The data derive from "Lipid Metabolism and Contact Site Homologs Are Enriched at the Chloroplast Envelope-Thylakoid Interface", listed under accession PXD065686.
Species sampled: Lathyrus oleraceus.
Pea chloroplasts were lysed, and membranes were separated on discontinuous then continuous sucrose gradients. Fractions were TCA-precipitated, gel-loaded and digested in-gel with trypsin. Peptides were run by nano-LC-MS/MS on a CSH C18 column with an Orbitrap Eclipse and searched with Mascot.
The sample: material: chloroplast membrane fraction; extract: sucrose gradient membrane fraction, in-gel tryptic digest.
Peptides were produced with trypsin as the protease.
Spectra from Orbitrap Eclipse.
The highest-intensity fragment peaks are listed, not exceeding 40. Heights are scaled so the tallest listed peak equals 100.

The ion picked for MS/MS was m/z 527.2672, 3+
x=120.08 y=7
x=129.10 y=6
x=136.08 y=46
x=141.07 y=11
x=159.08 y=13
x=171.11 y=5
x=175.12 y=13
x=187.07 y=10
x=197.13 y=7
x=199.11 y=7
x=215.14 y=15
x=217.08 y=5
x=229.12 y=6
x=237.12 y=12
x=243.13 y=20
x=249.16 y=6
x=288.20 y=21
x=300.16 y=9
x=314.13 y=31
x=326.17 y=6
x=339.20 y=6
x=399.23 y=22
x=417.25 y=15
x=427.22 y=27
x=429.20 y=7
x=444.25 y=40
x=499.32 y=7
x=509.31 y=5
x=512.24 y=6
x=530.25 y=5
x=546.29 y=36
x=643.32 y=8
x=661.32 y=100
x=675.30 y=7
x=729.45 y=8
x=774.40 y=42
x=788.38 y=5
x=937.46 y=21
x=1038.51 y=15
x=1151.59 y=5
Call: GELEITYLDEELR - 0.99
Modifications: none | Formula: C69H110N16O26 | Bonds covered: 11 of 12 | Precursor neutral mass: 1578.780 Da | Order not fixed by the main ion series: G1-E2
Peaks accounted for:
x=120.08 y=7 (unknown)
x=129.10 y=6 (unknown)
x=136.08 y=46 (immonium Y)
x=141.07 y=11 (unknown)
x=159.08 y=13 (a2)
x=171.11 y=5 (unknown)
x=175.12 y=13 (y1)
x=187.07 y=10 (b2)
x=197.13 y=7 (internal IT-H2O)
x=199.11 y=7 (unknown)
x=215.14 y=15 (internal IT)
x=217.08 y=5 (unknown)
x=229.12 y=6 (internal LD)
x=237.12 y=12 (unknown)
x=243.13 y=20 (internal EL)
x=249.16 y=6 (unknown)
x=288.20 y=21 (y2)
x=300.16 y=9 (b3)
x=314.13 y=31 (unknown)
x=326.17 y=6 (unknown)
x=339.20 y=6 (unknown)
x=399.23 y=22 (unknown)
x=417.25 y=15 (y3)
x=427.22 y=27 (unknown)
x=429.20 y=7 (b4)
x=444.25 y=40 (unknown)
x=499.32 y=7 (unknown)
x=509.31 y=5 (unknown)
x=512.24 y=6 (unknown)
x=530.25 y=5 (unknown)
x=546.29 y=36 (y4)
x=643.32 y=8 (unknown)
x=661.32 y=100 (y5)
x=675.30 y=7 (unknown)
x=729.45 y=8 (unknown)
x=774.40 y=42 (y6)
x=788.38 y=5 (b7-H2O)
x=937.46 y=21 (y7)
x=1038.51 y=15 (y8)
x=1151.59 y=5 (y9)